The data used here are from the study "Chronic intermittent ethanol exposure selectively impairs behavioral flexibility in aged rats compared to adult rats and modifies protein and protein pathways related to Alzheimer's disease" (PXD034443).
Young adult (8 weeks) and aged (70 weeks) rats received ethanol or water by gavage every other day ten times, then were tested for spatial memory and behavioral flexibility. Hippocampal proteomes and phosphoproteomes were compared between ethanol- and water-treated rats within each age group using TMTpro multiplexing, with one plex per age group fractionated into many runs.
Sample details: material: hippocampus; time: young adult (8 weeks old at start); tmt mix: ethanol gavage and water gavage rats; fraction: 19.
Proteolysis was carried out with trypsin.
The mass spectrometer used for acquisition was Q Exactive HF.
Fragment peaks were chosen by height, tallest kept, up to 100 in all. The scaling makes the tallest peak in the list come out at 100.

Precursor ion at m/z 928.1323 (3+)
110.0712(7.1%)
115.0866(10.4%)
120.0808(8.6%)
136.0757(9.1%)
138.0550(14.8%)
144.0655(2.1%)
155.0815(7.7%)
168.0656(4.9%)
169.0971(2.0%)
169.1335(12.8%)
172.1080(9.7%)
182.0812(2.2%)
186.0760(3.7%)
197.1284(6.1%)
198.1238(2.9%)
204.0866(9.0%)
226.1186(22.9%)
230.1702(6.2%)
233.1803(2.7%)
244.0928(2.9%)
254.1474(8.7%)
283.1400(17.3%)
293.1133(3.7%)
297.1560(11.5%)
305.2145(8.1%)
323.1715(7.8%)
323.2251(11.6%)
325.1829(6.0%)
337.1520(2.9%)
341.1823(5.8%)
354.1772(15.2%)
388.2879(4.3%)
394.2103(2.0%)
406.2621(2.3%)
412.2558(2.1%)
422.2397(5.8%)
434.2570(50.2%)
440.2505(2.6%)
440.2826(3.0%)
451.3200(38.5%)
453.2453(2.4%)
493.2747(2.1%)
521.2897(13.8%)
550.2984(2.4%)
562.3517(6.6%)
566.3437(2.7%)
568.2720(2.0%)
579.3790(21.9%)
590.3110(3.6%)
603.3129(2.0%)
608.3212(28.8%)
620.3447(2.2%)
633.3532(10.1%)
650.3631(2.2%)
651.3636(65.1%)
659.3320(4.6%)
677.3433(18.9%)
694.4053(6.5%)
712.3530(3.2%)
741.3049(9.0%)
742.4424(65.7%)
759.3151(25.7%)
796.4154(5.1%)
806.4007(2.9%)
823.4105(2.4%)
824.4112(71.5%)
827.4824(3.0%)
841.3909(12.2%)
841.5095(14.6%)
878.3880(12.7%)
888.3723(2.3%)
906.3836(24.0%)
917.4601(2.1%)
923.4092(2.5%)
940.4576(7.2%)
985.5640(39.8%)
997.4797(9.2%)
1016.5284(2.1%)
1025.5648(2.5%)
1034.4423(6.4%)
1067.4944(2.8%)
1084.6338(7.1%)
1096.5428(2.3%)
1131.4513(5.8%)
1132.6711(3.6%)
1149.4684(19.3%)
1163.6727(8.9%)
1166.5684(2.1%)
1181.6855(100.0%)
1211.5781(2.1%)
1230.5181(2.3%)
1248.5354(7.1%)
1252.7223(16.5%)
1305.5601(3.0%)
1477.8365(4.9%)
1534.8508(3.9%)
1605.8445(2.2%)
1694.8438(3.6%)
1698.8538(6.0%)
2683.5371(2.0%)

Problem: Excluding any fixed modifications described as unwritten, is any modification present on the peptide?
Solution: Yes - a TMTpro tag on the N-terminus, trioxidation on C4 and a TMTpro tag on K20.

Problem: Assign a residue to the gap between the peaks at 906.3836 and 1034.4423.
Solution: The residue matching the gap of 128.0587 is glutamine (Q), residue mass 128.0586.

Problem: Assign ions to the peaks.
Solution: y(1) = 451.3200, y(2) = 579.3790, y(3) = 742.4424, y(4) = 841.5095, y(6) = 985.5640, y(7) = 1084.6338, y(8) = 1181.6855, y(9) = 1252.7223, y(11) = 1477.8365, y(12) = 1534.8508, b(1) = 434.2570, b(2) = 521.2897, b(3) = 608.3212, b(4) = 759.3151, b(5) = 906.3836, b(6) = 1034.4423, b(7) = 1149.4684, b(8) = 1248.5354, b(9) = 1305.5601, y(2)-NH3 = 562.3517, y(8)-H2O = 1163.6727, y(19)-NH3²⁺ = 1166.5684, b(3)-H2O = 590.3110, b(4)-H2O = 741.3049, b(5)-H2O = 888.3723, b(7)-H2O = 1131.4513, b(8)-H2O = 1230.5181, a(1) = 406.2621, a(5) = 878.3880, internal-GP = 155.0815, internal-AP = 169.0971, internal-PV-CO = 169.1335, internal-PV = 197.1284, internal-PQ-CO = 198.1238, internal-PQ = 226.1186, internal-QD = 244.0928, internal-GPQ = 283.1400, internal-PQA = 297.1560, internal-PVGS = 341.1823, internal-GPQA = 354.1772, internal-PQAP = 394.2103, internal-PVGSV = 440.2505, internal-PQAPV = 493.2747, internal-PQAPVG = 550.2984, internal-PVGSVY = 603.3129, imm F = 120.0808, imm Y = 136.0757, tag ion = 305.2145

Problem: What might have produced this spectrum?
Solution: [TMTpro]-ESSC[Trioxidation]FQDVGPQAPVGSVYQK[TMTpro]
Match confidence: probable
Runners-up: none in contention

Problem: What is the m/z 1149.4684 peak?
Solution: m/z 1149.4684 is identified as b(7), representing the first 7 residues (ESSCFQD), charge 1+.